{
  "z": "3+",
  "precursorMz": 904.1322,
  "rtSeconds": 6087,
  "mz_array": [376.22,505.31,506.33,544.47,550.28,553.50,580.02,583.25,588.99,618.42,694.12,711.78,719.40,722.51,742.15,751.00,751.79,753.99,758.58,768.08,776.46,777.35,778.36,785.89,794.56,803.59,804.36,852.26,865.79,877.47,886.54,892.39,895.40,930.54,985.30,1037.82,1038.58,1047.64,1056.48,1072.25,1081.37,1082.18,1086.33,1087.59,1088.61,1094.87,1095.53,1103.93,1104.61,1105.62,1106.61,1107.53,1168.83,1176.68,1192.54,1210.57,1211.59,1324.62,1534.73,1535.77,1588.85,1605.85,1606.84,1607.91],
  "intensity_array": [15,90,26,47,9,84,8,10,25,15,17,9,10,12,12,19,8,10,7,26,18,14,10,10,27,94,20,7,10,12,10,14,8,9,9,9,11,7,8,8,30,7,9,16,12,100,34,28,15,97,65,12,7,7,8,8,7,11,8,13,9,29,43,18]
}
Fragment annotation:
1094.87: b22-H2O++
1105.62: y8+
803.59: b16++
505.31: y2+
553.50: y8++
1106.61: y8+ M+1
1081.37: y19++
1605.85: b16+
1103.93: b22++
794.56: b16-H2O++
768.08: b15++
506.33: y2+ M+1
588.99: y9++
751.00: y13++
776.46: y5+
694.12: y11++
1087.59: y8-H2O+
376.22: y1+
618.42: y3+
722.51: y12++
742.15: y13-H2O++
877.47: y6+
1324.62: b13+
719.40: y4+
865.79: y15++
1037.82: y18++
711.78: b14++
550.28: b5+
1534.73: b15+
1192.54: b11-H2O+
1210.57: b11+
1072.25: y19-H2O++
1211.59: b11+ M+1
758.58: y5-H2O+
1176.68: y9+
Possible peptides:
1. YLSSVSSQETQGGPLAPMTGTIEK(+229.16) | 0.99
Mods: a TMT 6/10/11-plex tag on K24
Precursor error: +0.5 ppm
Matched intensity: 71%
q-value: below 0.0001
Protein's organism: Homo sapiens
Measured neutral mass: 2709.375 Da
Residues whose order the peaks leave open: Y1-V5, S7-E9, T10-Q11, P17-M18

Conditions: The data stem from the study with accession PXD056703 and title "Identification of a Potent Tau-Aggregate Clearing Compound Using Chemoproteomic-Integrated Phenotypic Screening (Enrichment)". Sampled organism(s): Homo sapiens. Experimental condition: strain: SH-SY5Y; material: cell lysate; extract: streptavidin enrichment of probe-labelled proteins. The peptides come from proteins digested with trypsin. Run on Orbitrap Fusion Lumos, fragmented with CID. Fragments were measured at unit resolution, so match them within 0.5 m/z.